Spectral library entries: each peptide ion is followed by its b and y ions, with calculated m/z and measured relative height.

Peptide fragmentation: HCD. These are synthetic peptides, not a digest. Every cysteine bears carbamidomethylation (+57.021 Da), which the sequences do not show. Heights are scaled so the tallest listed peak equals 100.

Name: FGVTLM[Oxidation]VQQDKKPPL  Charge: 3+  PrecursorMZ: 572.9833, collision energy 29
  132.102=6% (y1)
  205.097=48% (b2)
  229.155=17% (y2)
  291.702=1% (y5++)
  304.166=10% (b3)
  326.207=100% (y3)
  349.216=1% (y6++)
  405.213=5% (b4)
  413.245=1% (y7++)
  454.302=7% (y4)
  477.274=2% (y8++)
  518.297=3% (b5)
  526.809=7% (y9++)
  582.397=6% (y5)
  600.326=23% (y10++)
  656.868=26% (y11++)
  665.333=1% (b6)
  697.424=3% (y6)
  707.392=68% (y12++)
  756.926=17% (y13++)
  764.401=1% (b7)
  785.437=35% (y14++)
  825.483=3% (y7)
  953.541=4% (y8)
  1052.610=3% (y9)
  1199.645=2% (y10)

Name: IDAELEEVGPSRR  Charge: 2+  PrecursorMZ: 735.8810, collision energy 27
  175.119=5% (y1)
  229.118=2% (b2)
  300.155=1% (b3)
  336.201=2% (y6++)
  400.722=5% (y7++)
  429.198=4% (b4)
  465.244=2% (y8++)
  515.305=1% (y4)
  521.786=12% (y9++)
  542.282=1% (b5)
  572.326=4% (y5)
  586.307=2% (y10++)
  621.826=100% (y11++)
  671.395=4% (y6)
  679.339=2% (y12++)
  899.436=1% (b8)
  929.480=1% (y8)
  956.457=1% (b9)
  1042.564=1% (y9)
  1296.643=3% (b12)

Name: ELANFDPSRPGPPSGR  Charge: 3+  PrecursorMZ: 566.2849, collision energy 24
  175.119=1% (y1)
  243.134=12% (b2)
  257.143=1% (y5++)
  314.171=2% (b3)
  334.180=3% (y7++)
  412.230=1% (y8++)
  416.225=1% (y4)
  428.214=1% (b4)
  455.746=2% (y9++)
  504.273=100% (y10++)
  513.278=1% (y5)
  561.786=53% (y11++)
  570.299=1% (y6)
  575.282=1% (b5)
  592.788=1% (b11++)
  635.320=44% (y12++)
  667.352=4% (y7)
  690.309=1% (b6)
  692.342=33% (y13++)
  727.860=58% (y14++)
  733.357=4% (b14++)
  784.402=1% (y15++)
  1184.569=1% (b11)

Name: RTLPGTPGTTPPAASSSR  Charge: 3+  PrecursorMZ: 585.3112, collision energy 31
  175.119=2% (y1)
  258.156=1% (b2)
  313.685=1% (b6++)
  338.175=15% (y7++)
  349.183=1% (y3)
  362.211=1% (b7++)
  386.701=100% (y8++)
  390.722=5% (b8++)
  436.215=2% (y4)
  437.225=4% (y9++)
  441.246=5% (b9++)
  491.769=2% (b10++)
  507.252=5% (y5)
  540.296=1% (b11++)
  564.786=2% (y12++)
  578.289=5% (y6)
  626.362=21% (b6)
  675.342=36% (y7)
  772.395=68% (y8)
  780.436=9% (b8)
  873.442=4% (y9)
  881.484=5% (b9)
  974.490=1% (y10)
  982.532=21% (b10)
  1031.512=2% (y11)

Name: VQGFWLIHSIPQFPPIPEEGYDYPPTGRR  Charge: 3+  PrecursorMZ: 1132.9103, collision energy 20
  175.119=6% (y1)
  228.134=11% (b2)
  285.156=6% (b3)
  342.201=10% (y6++)
  423.733=67% (y7++)
  432.224=6% (b4)
  591.289=13% (y10++)
  618.303=6% (b5)
  655.810=8% (y11++)
  683.395=7% (y6)
  731.388=14% (b6)
  768.857=45% (y13++)
  844.472=18% (b7)
  846.458=18% (y7)
  922.452=71% (y16++)
  981.531=17% (b8)
  995.987=7% (y17++)
  1068.562=15% (b9)
  1108.542=100% (y19++)
  1124.548=49% (y9)
  1165.084=20% (y20++)
  1181.647=39% (b10)
  1208.600=41% (y21++)
  1277.130=52% (y22++)
  1333.672=23% (y23++)
  1390.214=9% (y24++)
  1406.758=7% (b12)
  1454.721=9% (b25++)
  1483.253=11% (y25++)
  1553.826=15% (b13)
  1585.298=14% (y27++)

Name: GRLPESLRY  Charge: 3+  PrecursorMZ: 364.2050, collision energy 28
  182.081=2% (y1)
  212.637=2% (b4++)
  214.130=26% (b2)
  226.137=1% (y3++)
  269.653=2% (y4++)
  277.158=2% (b5++)
  320.674=1% (b6++)
  327.214=100% (b3)
  338.182=12% (y2)
  382.701=2% (y6++)
  424.267=1% (b4)
  451.266=20% (y3)
  455.267=1% (b8++)
  538.298=72% (y4)
  553.309=13% (b5)
  640.341=3% (b6)
  667.341=12% (y5)
  764.394=1% (y6)